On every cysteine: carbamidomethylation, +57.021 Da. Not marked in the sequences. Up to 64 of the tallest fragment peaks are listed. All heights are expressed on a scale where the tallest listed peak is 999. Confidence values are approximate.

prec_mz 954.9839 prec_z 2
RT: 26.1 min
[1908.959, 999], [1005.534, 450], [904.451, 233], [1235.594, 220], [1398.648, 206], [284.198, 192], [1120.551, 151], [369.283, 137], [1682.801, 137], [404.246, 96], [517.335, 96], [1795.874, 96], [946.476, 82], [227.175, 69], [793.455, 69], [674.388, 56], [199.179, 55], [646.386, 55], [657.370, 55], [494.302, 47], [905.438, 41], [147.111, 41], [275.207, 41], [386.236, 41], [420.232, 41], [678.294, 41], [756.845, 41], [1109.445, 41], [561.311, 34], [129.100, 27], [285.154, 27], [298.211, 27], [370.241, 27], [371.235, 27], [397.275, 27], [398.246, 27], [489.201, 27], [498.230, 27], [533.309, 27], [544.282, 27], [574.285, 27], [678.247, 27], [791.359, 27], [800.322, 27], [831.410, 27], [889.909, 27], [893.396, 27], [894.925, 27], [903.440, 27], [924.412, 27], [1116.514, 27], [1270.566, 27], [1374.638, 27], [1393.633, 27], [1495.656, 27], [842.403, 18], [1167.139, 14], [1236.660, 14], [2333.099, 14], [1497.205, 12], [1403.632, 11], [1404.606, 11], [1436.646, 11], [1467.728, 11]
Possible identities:
- ILGLNYDDPDFEIEKK (0.99)
Modified residues: none; Monoisotopic mass: 1907.9517 Da; Error: +0.8 ppm; Bond coverage: 14 of 15; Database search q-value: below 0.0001
Peak assignments: 147.111 y1; 199.179 a2; 227.175 b2; 275.207 y2; 284.198 b3; 285.154 internal-GLN; 386.236 y3-H2O; 397.275 b4; 404.246 y3; 489.201 internal-PDFE; 494.302 b5-NH3; 517.335 y4; 646.386 y5; 657.370 b6-NH3; 674.388 b6; 756.845 y12^2; 793.455 y6; 904.451 b8; 946.476 precursor-NH3^2; 1005.534 y8; 1116.514 b10; 1120.551 y9; 1235.594 y10; 1374.638 b12-H2O; 1398.648 y11; 1495.656 y12-NH3; 1682.801 y14; 1795.874 y15; 1908.959 precursor

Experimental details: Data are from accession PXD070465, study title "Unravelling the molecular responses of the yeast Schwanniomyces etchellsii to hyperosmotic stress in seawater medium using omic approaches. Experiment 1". The sample: organism: Schwanniomyces etchellsii; strain: CECT 11406; material: yeast cells. Proteins were proteolysed with trypsin. Measured on TripleTOF 6600+.